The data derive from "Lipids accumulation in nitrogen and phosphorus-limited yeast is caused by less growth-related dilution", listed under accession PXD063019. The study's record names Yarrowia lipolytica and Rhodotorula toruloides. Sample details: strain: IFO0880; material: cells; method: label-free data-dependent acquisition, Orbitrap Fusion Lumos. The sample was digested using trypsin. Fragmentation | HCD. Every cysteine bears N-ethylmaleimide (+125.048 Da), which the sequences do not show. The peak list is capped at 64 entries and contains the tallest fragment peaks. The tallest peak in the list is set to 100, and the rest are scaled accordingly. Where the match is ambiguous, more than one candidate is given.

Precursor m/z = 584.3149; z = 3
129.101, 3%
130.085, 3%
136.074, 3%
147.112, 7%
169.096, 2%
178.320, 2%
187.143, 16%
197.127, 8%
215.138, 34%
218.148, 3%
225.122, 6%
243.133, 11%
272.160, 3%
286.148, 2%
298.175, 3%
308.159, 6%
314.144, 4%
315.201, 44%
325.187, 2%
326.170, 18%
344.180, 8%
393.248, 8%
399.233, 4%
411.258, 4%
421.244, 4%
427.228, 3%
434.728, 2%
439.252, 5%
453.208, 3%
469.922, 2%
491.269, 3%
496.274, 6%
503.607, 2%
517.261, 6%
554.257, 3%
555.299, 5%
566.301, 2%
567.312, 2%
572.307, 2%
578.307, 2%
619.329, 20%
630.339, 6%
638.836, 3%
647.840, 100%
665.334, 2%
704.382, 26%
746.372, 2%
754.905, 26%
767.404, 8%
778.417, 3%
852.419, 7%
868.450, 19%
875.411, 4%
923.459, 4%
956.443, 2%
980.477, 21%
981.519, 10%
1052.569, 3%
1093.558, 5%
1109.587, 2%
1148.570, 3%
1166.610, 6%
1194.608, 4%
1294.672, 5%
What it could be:
1) ELTLGAGGAITHLSDPAK (confidence 99%)
Molecular formula: C76H127N21O26; Calculated monoisotopic mass: 1749.9261 Da; Precursor error: -1.8 ppm; Share of listed intensity explained: 74%; Bonds covered: 15 of 17; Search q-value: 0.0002; Residues the ladder does not order: E1-L2, S14-D15
Ion assignments:
129.101, 3% [y1-H2O]
130.085, 3% [y1-NH3]
136.074, 3% [none]
147.112, 7% [y1]
169.096, 2% [int(PA)]
178.320, 2% [none]
187.143, 16% [none]
197.127, 8% [none]
215.138, 34% [a2]
218.148, 3% [y2]
225.122, 6% [b2-H2O]
243.133, 11% [b2]
272.160, 3% [int(TLG)]
286.148, 2% [none]
298.175, 3% [y3-NH3]
308.159, 6% [none]
314.144, 4% [none]
315.201, 44% [y3]
325.187, 2% [none]
326.170, 18% [b3-H2O]
344.180, 8% [b3]
393.248, 8% [none]
399.233, 4% [none]
411.258, 4% [none]
421.244, 4% [none]
427.228, 3% [none]
434.728, 2% [y8^2]
439.252, 5% [b4-H2O]
453.208, 3% [int(HLSD)]
469.922, 2% [y15^3]
491.269, 3% [y9^2]
496.274, 6% [b5-H2O]
503.607, 2% [y16^3]
517.261, 6% [y5]
554.257, 3% [none]
555.299, 5% [y11^2]
566.301, 2% [none]
567.312, 2% [b6-H2O]
572.307, 2% [none]
578.307, 2% [parent-H2O^3]
619.329, 20% [y13^2]
630.339, 6% [y6]
638.836, 3% [y14-H2O^2]
647.840, 100% [y14^2]
665.334, 2% [none]
704.382, 26% [y15^2]
746.372, 2% [none]
754.905, 26% [y16^2]
767.404, 8% [y7]
778.417, 3% [none]
852.419, 7% [none]
868.450, 19% [y8]
875.411, 4% [none]
923.459, 4% [none]
956.443, 2% [none]
980.477, 21% [none]
981.519, 10% [none]
1052.569, 3% [y10]
1093.558, 5% [none]
1109.587, 2% [y11]
1148.570, 3% [none]
1166.610, 6% [y12]
1194.608, 4% [none]
1294.672, 5% [y14]